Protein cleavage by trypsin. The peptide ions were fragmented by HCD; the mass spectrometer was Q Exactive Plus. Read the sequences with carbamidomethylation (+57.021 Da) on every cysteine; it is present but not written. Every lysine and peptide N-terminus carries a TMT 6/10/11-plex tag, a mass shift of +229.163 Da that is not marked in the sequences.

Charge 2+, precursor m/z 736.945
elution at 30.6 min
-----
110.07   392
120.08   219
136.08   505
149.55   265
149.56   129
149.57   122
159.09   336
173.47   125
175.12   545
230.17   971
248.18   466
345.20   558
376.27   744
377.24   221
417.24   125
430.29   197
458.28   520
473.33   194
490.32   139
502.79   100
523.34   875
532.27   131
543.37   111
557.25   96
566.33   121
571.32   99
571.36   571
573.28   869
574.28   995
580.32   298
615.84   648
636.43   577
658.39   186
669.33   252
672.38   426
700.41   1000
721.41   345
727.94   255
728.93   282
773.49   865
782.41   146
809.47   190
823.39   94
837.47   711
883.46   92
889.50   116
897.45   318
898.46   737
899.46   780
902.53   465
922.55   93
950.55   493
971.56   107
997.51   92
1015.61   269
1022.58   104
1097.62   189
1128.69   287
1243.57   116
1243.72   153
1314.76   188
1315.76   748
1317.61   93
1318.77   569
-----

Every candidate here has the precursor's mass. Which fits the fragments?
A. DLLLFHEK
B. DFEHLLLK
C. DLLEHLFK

Best fit: C

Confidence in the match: secure
Assigned peaks: 376.27 (y1) | 523.34 (y2) | 636.43 (y3) | 773.49 (y4) | 902.53 (y5) | 1015.61 (y6) | 1128.69 (y7) | 345.20 (b1) | 458.28 (b2) | 571.36 (b3) | 700.41 (b4) | 837.47 (b5) | 950.55 (b6) | 1097.62 (b7) | 430.29 (a2) | 543.37 (a3) | 809.47 (a5) | 922.55 (a6) | 727.94 (parent-H2O^2+) | 110.07 (imm. H) | 120.08 (imm. F) | 230.17 (cleaved tag)